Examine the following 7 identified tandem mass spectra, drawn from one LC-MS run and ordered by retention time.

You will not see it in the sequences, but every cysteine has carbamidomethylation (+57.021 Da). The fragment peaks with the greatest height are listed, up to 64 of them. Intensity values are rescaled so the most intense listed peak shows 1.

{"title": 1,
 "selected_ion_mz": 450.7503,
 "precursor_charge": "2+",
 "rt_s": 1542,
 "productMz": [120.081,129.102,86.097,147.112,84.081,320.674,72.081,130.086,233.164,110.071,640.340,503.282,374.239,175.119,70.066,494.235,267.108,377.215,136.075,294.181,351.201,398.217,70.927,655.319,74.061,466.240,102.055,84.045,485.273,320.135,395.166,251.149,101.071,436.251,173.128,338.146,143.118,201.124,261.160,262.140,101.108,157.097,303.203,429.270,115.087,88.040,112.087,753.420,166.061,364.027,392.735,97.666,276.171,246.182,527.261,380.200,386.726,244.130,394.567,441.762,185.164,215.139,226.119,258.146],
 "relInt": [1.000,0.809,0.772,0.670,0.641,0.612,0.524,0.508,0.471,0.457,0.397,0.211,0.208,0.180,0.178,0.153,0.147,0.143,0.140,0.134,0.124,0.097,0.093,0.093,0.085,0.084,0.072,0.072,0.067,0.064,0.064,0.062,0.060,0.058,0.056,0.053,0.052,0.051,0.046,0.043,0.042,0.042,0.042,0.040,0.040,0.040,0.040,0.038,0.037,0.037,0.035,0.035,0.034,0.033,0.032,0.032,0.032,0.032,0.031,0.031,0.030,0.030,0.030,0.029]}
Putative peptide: FLHEAGVK (high)
Formula: C42H65N11O11
Interpreted peaks: {"147.112": "y1", "246.182": "y2", "303.203": "y3", "374.239": "y4", "503.282": "y5", "640.340": "y6", "320.674": "y6++", "753.420": "y7", "377.215": "y7++", "261.160": "b2", "398.217": "b3", "527.261": "b4", "655.319": "b6", "129.102": "y1-H2O", "130.086": "y1-NH3", "485.273": "y5-H2O", "233.164": "a2", "157.097": "internal GV", "251.149": "internal LH", "267.108": "internal HE", "320.135": "internal HEA-H2O", "338.146": "internal HEA", "395.166": "internal HEAG", "72.081": "Imm-V", "84.045": "Imm-E-H2O", "84.081": "Imm-K-NH3", "86.097": "Imm-L/I", "101.108": "Imm-K", "102.055": "Imm-E", "110.071": "Imm-H", "120.081": "Imm-F"}

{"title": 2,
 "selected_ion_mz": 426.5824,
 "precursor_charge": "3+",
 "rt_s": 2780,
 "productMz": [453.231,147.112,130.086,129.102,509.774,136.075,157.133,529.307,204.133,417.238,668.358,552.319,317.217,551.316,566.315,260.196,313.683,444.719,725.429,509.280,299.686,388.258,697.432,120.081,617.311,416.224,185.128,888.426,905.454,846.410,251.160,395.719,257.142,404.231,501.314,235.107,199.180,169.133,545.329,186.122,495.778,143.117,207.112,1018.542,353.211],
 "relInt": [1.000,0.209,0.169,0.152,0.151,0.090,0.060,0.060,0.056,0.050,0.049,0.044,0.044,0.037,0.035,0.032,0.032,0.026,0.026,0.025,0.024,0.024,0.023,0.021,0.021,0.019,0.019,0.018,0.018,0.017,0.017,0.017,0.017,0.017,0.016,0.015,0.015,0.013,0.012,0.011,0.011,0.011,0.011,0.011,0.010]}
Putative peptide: RRYASVGDIIK (high)
Formula: C56H96N18O16
Interpreted peaks: {"147.112": "y1", "260.196": "y2", "545.329": "y5", "395.719": "b7++", "905.454": "b8", "453.231": "b8++", "1018.542": "b9", "509.774": "b9++", "566.315": "b10++", "129.102": "y1-H2O", "130.086": "y1-NH3", "552.319": "y10-H2O++", "617.311": "b5-NH3", "888.426": "b8-NH3", "444.719": "b8-NH3++", "207.112": "internal YA-CO", "235.107": "internal YA", "136.075": "Imm-Y"}

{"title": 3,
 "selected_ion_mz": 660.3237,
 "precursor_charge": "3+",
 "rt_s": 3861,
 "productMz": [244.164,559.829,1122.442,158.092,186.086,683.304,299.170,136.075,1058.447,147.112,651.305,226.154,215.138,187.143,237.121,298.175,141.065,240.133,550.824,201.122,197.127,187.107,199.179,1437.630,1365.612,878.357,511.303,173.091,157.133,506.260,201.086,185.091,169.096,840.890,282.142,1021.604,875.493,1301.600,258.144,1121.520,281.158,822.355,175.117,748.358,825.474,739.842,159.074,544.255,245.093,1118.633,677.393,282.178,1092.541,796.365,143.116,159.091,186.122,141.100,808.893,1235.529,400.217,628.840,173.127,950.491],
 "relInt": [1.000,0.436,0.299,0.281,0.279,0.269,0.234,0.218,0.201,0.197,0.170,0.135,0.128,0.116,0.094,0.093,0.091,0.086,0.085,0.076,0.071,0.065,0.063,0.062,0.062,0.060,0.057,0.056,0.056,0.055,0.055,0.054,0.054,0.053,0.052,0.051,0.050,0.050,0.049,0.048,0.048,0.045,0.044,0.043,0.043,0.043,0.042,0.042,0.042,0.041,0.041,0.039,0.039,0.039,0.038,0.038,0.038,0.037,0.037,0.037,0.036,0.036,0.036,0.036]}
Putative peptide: NALTTLPM[Oxidation]GGGKGGSDFDPK (high)
Formula: C84H135N23O30S
Interpreted peaks: {"147.112": "y1", "244.164": "y2", "506.260": "y4", "822.355": "y8", "1121.520": "y12", "1365.612": "y14", "683.304": "y14++", "739.842": "y15++", "840.890": "y17++", "186.086": "b2", "299.170": "b3", "400.217": "b4", "226.154": "y2-H2O", "1301.600": "y14-CH4SO", "651.305": "y14-CH4SO++", "808.893": "y17-CH4SO++", "281.158": "b3-H2O", "282.142": "b3-NH3", "158.092": "a2", "186.122": "internal GK", "187.143": "internal LT-CO", "197.127": "internal LT-H2O", "215.138": "internal LT", "245.093": "internal PM[Oxidation]", "544.255": "internal PM[Oxidation]GGGK"}

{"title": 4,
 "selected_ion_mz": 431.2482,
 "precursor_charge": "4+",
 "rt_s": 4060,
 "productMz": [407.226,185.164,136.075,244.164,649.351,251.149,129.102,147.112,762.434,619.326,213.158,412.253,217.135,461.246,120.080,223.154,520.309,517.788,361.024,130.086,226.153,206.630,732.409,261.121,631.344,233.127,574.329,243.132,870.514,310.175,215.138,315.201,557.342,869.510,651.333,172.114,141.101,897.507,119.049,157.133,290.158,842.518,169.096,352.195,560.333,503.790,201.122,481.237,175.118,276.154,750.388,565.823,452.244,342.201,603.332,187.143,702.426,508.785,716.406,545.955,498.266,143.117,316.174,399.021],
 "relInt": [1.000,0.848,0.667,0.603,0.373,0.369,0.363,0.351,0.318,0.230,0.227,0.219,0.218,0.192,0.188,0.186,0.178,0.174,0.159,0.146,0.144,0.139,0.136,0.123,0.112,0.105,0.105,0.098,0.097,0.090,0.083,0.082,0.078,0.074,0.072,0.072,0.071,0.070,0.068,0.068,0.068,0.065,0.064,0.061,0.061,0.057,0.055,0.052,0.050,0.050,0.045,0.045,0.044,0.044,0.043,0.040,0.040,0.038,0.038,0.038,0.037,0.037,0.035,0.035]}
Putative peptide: HLTEQGVRLLYPAPK (high)
Formula: C79H128N22O21
Interpreted peaks: {"147.112": "y1", "244.164": "y2", "315.201": "y3", "412.253": "y4", "206.630": "y4++", "557.342": "y10++", "251.149": "b2", "352.195": "b3", "481.237": "b4", "461.246": "b8++", "517.788": "b9++", "574.329": "b10++", "129.102": "y1-H2O", "130.086": "y1-NH3", "226.153": "y2-H2O", "452.244": "b8-H2O++", "508.785": "b9-H2O++", "223.154": "a2", "136.075": "Imm-Y"}

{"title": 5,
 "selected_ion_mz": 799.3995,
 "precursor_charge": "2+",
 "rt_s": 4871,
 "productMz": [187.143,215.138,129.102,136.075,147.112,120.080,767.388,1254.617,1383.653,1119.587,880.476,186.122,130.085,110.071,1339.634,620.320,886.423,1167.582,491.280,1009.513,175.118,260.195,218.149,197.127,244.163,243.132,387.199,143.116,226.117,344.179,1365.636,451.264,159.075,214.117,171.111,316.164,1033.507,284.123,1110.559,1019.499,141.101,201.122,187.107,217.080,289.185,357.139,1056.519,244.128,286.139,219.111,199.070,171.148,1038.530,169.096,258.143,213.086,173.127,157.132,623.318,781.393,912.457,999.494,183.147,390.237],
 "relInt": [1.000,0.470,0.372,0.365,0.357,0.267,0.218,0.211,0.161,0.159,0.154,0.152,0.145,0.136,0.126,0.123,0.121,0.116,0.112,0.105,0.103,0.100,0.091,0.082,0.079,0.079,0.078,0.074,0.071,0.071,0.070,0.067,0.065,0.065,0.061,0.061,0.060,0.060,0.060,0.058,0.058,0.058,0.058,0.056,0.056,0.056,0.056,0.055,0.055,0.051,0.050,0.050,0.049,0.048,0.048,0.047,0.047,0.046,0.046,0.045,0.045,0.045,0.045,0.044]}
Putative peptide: TLESGTELFETTAAK (high)
Formula: C69H112N16O27
Interpreted peaks: {"147.112": "y1", "218.149": "y2", "289.185": "y3", "390.237": "y4", "491.280": "y5", "620.320": "y6", "767.388": "y7", "880.476": "y8", "1009.513": "y9", "1110.559": "y10", "1167.582": "y11", "1254.617": "y12", "1383.653": "y13", "215.138": "b2", "344.179": "b3", "129.102": "y1-H2O", "130.085": "y1-NH3", "201.122": "y2-NH3", "1365.636": "y13-H2O", "197.127": "b2-H2O", "187.143": "a2", "159.075": "internal GT", "199.070": "internal ES-H2O", "217.080": "internal ES", "226.117": "internal TAA-H2O", "243.132": "internal LE", "244.128": "internal TAA", "120.080": "Imm-F"}

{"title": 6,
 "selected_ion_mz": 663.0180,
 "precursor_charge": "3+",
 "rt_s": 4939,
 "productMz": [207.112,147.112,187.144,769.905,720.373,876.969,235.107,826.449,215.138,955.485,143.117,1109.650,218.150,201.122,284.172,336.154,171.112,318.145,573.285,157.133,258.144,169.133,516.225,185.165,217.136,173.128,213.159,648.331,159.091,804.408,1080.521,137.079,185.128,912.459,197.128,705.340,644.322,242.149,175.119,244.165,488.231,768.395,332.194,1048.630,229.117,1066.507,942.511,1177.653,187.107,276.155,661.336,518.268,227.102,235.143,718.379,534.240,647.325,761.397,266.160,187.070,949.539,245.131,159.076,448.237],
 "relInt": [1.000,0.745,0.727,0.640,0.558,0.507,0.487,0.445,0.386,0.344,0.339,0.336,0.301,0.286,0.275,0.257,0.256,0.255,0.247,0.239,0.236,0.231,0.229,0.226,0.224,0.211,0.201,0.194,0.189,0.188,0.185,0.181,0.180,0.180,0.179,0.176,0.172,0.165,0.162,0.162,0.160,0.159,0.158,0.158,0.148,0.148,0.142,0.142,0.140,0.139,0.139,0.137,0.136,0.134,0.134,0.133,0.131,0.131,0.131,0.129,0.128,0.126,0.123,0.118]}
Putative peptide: AYTLVLLRHGESEWNAK (high)
Formula: C90H139N25O26
Interpreted peaks: {"147.112": "y1", "218.150": "y2", "332.194": "y3", "518.268": "y4", "720.373": "y12++", "769.905": "y13++", "826.449": "y14++", "876.969": "y15++", "235.107": "b2", "336.154": "b3", "201.122": "y2-NH3", "761.397": "y13-NH3++", "318.145": "b3-H2O", "912.459": "b16-NH3++", "207.112": "a2", "159.076": "internal GE-CO", "185.165": "internal LV-CO", "187.070": "internal GE", "187.144": "internal TL-CO", "197.128": "internal TL-H2O", "213.159": "internal LV", "215.138": "internal TL", "159.091": "Imm-W"}

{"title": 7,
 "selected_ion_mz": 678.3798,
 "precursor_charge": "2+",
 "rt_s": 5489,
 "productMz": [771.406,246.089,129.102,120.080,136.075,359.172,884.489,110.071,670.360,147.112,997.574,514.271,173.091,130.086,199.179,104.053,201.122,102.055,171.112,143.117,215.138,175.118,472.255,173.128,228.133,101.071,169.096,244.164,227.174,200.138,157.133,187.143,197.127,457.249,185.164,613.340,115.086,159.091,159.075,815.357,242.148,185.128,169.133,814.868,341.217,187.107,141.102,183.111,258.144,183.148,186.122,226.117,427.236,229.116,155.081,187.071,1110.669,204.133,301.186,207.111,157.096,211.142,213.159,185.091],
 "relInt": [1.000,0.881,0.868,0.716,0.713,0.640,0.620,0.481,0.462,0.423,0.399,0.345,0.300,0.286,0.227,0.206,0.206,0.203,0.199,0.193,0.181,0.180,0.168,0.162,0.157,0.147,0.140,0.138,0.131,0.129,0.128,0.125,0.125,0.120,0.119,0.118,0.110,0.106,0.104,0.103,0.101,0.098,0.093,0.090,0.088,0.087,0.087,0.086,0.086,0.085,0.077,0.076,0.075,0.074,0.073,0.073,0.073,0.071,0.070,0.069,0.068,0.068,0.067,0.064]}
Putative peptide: MNILITGVGGPAGR (high)
Formula: C58H102N18O17S
Interpreted peaks: {"175.118": "y1", "457.249": "y5", "514.271": "y6", "613.340": "y7", "670.360": "y8", "771.406": "y9", "884.489": "y10", "997.574": "y11", "246.089": "b2", "359.172": "b3", "472.255": "b4", "226.117": "internal GPA", "258.144": "internal TGV", "341.217": "internal NIL", "104.053": "Imm-M"}

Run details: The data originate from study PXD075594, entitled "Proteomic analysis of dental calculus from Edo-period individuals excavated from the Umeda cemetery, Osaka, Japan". Palaeoproteomic analysis of dental calculus from premodern commoners buried in an urban cemetery, used to identify dietary proteins and assess the accessibility of food items. Calculus from each individual was extracted separately, and EDTA and pellet fractions were analysed by LC-MS/MS alongside bone collagen stable isotope analysis. Sample conditions: organism: Homo sapiens; material: dental calculus (archaeological). Protease: trypsin. Mass spectrometer: Q Exactive Plus. Fragmentation method: HCD.